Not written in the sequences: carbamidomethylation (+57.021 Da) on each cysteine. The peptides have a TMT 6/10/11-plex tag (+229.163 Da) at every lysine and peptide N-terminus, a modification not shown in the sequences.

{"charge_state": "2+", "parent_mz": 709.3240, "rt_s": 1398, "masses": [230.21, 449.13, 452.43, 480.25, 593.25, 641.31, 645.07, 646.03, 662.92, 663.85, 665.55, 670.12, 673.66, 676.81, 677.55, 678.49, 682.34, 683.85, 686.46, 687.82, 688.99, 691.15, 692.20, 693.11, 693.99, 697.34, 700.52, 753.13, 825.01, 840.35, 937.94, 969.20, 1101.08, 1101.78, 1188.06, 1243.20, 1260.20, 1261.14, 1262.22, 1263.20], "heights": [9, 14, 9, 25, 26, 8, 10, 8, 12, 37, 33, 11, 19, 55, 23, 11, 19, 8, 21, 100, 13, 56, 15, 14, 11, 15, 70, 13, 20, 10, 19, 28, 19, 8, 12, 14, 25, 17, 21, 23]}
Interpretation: SYICSECNR, 0.99
Chemical formula: C54[13C]4H93N16[15N]O20S2 | Calculated mass: 1416.6329 Da | Share of listed intensity explained: 29% | Backbone bonds with an ion: 7 of 8 | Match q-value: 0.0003 | Protein match: Zinc finger and BTB domain-containing protein 16 (ZBTB16, Q05516) | Position in protein: 517-525 | Neutral mass: 1416.633 Da | Order taken from the database: C7-N8
Peak annotations: 449.13 [y3] | 480.25 [b2] | 593.25 [b3] | 700.52 [prec-H2O 2+] | 753.13 [b4] | 825.01 [y6] | 840.35 [b5] | 937.94 [y7] | 969.20 [b6] | 1101.08 [y8] | 1243.20 [b8]

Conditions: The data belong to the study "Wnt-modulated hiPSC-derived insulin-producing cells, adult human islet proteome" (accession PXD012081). The specimen is from Homo sapiens. The protease here was trypsin. Instrument: Orbitrap Fusion; fragmentation: CID. Low-resolution MS/MS; allow 0.5 m/z on fragment masses.